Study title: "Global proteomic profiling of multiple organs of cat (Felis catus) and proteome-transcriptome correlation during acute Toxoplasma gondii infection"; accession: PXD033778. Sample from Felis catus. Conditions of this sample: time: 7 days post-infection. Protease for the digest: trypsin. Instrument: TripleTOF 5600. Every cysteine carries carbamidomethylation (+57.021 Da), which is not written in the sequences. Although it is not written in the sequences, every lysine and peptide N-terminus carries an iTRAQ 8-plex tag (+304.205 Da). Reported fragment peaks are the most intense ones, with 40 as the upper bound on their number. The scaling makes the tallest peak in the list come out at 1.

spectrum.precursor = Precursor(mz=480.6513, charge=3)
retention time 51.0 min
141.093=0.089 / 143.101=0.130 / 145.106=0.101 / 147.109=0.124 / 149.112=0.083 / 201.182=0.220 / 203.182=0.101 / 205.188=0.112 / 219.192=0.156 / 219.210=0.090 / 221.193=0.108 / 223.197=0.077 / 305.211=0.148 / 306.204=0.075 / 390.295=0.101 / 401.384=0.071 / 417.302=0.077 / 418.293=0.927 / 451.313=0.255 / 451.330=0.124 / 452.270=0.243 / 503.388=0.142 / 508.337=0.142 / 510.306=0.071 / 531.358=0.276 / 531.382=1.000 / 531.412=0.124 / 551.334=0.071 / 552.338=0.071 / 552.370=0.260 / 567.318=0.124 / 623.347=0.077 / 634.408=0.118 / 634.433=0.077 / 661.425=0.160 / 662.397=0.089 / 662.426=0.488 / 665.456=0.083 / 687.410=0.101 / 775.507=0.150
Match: LLMILTK (confident, 99%)
Mods: only the fixed ones
Formula: C53[13C]14H122N14[15N]2O15S
Theoretical neutral mass: 1438.9407 Da
Mass error: -6.0 ppm
Backbone bonds with an ion: 6 of 6
Organism: Felis catus
Order not fixed by the main ion series: none
Fragment ions: 451.31 y1; 552.37 y2; 665.46 y3; 418.29 b1; 531.38 b2; 662.43 b3; 775.51 b4; 390.30 a1; 503.39 a2; 634.43 a3; 305.21 intact tag